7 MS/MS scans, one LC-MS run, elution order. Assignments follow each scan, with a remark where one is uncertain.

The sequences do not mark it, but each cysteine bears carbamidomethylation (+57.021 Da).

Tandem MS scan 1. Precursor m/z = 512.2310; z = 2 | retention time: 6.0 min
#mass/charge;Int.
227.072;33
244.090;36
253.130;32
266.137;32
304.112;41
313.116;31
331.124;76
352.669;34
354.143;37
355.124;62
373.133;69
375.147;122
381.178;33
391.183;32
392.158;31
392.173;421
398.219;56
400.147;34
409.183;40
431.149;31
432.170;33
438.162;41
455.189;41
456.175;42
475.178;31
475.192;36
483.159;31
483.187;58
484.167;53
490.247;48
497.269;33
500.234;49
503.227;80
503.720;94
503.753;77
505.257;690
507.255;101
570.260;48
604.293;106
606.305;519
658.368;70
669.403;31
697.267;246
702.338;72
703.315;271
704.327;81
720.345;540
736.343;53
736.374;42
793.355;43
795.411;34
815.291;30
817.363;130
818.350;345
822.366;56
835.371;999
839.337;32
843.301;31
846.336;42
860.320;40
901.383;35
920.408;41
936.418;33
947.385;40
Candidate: STDNTICGR (confidence 0.95)
Ion assignments: 253.130: y4++ | 304.112: b3 | 313.116: TDN-H2O internal | 331.124: TDN internal | 375.147: y3-NH3 | 392.173: y3 | 400.147: b4-H2O | 409.183: y7-H2O++ | 432.170: TDNT internal | 503.227: prec-H2O++ | 503.720: prec-NH3++ | 505.257: y4 | 606.305: y5 | 702.338: y6-H2O | 703.315: y6-NH3 | 720.345: y6 | 817.363: y7-H2O | 818.350: y7-NH3 | 835.371: y7 | 936.418: y8

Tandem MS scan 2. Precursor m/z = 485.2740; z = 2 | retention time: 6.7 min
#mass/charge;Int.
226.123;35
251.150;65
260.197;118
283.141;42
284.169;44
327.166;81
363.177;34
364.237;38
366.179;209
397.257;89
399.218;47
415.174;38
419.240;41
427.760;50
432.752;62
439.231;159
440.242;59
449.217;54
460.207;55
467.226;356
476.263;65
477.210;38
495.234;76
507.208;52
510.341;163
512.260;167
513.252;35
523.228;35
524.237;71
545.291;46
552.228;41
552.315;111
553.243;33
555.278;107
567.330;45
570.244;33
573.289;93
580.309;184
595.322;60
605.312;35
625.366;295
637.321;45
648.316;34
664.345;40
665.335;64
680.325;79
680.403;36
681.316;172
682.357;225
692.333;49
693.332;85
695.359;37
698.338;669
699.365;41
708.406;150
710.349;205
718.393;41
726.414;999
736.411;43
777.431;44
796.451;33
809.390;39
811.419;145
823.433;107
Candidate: DKTDLHIK (confidence 0.99)
Ion assignments: 251.150: LH internal | 260.197: y2 | 327.166: b3-H2O | 364.237: LHI internal | 366.179: DLH internal | 397.257: y3 | 427.760: y7++ | 460.207: b4 | 467.226: TDLH internal | 476.263: prec-H2O++ | 510.341: y4 | 545.291: a5 | 555.278: b5-H2O | 573.289: b5 | 625.366: y5 | 682.357: a6 | 692.333: b6-H2O | 708.406: y6-H2O | 710.349: b6 | 726.414: y6 | 823.433: b7

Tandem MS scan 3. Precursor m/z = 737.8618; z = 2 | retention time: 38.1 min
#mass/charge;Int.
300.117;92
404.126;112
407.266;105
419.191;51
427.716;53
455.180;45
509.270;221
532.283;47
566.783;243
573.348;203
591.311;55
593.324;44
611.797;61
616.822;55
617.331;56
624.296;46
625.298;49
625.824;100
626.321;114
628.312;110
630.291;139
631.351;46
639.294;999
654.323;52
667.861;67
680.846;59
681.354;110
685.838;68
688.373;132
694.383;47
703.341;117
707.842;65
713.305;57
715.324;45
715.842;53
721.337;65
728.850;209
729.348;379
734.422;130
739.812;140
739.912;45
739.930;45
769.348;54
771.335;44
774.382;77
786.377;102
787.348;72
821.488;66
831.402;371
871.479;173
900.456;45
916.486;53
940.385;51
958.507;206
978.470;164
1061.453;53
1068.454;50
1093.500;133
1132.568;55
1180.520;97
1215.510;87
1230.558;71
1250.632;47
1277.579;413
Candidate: DCQISHGAAQFLK (confidence 0.85); else something unlisted (confidence 0.15)
Ion assignments: 404.126: b3 | 407.266: y3 | 728.850: prec-H2O++ | 729.348: prec-NH3++ | 734.422: y7 | 871.479: y8 | 940.385: b9 | 958.507: y9 | 1068.454: b10 | 1215.510: b11
Probable second peptide in the scan: NLDDTIDDERLR, 2+, precursor 737.86. Ions: 573.348: y4 | 688.373: y5 | 787.348: b7 | 916.486: y7 | 1132.568: y9

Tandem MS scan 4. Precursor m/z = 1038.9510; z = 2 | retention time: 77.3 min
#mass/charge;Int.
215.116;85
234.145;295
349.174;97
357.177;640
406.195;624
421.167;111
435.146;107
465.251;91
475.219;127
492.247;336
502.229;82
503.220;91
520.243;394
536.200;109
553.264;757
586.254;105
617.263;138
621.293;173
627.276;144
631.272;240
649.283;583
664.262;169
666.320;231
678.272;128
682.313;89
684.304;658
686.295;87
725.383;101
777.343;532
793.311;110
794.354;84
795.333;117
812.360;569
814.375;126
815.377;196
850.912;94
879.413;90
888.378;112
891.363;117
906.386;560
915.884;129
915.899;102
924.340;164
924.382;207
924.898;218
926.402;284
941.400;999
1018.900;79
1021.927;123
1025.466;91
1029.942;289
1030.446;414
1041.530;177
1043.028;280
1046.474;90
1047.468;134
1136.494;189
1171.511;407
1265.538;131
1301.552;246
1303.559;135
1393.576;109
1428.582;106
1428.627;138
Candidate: not identified

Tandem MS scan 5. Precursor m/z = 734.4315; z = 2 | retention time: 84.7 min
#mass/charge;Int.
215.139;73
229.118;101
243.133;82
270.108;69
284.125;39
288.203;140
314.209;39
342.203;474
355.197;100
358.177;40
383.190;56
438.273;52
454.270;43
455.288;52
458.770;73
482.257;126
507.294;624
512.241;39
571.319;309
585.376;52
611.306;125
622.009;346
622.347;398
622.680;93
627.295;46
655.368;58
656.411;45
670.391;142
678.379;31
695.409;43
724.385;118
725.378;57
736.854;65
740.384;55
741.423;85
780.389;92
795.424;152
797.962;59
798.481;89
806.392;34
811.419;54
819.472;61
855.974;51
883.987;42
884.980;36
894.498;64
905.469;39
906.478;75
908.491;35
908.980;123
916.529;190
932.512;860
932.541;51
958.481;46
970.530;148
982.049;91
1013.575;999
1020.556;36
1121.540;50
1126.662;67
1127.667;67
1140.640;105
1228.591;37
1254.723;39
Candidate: DIIIPPYAISIPR (confidence 0.95)
Ion assignments: 229.118: b2 | 314.209: a3 | 342.203: b3 | 358.177: PPY internal | 455.288: b4 | 458.770: y8++ | 507.294: y9++ | 585.376: y5 | 656.411: y6 | 819.472: y7 | 916.529: y8 | 1013.575: y9 | 1126.662: y10 | 1127.667: y10 isotope

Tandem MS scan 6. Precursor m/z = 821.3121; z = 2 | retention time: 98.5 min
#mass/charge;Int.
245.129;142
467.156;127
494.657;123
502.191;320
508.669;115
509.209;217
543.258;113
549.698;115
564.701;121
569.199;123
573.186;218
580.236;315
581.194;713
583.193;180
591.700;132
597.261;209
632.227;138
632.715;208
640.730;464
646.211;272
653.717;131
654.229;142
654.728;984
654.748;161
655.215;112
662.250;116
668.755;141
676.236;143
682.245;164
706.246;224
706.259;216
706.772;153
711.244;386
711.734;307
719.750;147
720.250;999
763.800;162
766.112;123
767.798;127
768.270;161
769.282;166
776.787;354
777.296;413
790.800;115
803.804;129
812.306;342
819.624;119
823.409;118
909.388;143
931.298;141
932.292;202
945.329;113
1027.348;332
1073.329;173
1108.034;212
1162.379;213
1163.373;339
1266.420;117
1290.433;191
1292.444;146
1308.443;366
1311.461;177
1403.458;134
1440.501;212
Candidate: none found

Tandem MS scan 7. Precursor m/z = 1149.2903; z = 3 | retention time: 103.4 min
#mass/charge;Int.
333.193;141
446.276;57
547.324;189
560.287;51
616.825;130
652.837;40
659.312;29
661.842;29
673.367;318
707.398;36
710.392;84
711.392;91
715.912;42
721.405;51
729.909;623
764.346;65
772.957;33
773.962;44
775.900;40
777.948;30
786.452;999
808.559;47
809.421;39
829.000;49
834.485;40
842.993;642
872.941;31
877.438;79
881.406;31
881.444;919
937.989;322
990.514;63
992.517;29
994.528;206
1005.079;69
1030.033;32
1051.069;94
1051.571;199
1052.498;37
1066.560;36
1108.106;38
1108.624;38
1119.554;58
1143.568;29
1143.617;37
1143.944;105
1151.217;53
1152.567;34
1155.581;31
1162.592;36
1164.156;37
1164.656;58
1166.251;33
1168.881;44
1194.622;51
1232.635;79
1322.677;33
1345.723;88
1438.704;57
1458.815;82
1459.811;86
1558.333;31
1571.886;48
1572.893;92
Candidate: not identified

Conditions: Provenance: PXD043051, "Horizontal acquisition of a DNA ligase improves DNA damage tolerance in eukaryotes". Material from Adineta vaga was analysed. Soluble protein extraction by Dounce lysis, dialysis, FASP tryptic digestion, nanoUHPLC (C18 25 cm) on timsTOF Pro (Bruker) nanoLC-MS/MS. Proteins were proteolysed with trypsin. The peptides were measured on timsTOF Pro.